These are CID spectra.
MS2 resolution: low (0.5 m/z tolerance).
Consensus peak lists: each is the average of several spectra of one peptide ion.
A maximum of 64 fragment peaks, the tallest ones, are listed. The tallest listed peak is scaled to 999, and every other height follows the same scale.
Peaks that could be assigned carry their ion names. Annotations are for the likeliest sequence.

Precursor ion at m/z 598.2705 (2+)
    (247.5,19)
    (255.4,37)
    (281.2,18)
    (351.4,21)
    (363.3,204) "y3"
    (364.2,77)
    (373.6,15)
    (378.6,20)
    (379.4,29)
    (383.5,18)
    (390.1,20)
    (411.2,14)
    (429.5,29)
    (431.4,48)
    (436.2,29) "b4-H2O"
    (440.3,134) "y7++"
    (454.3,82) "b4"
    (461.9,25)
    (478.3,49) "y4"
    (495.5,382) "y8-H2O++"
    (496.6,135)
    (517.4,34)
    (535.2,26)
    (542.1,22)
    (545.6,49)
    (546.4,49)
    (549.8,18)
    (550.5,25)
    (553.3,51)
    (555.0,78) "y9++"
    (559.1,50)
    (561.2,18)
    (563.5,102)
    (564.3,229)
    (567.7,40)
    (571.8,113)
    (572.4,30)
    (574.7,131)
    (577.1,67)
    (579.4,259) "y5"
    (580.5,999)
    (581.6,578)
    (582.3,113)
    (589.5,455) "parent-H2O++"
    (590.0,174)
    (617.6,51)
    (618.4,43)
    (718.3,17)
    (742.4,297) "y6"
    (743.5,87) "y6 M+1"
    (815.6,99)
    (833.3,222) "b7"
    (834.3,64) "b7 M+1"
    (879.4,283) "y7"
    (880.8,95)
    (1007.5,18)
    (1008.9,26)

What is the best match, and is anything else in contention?
STQHYTDSTR (0.99)

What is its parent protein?
Multidrug resistance protein MdtF (mdtF, P37637), residues 521 to 530.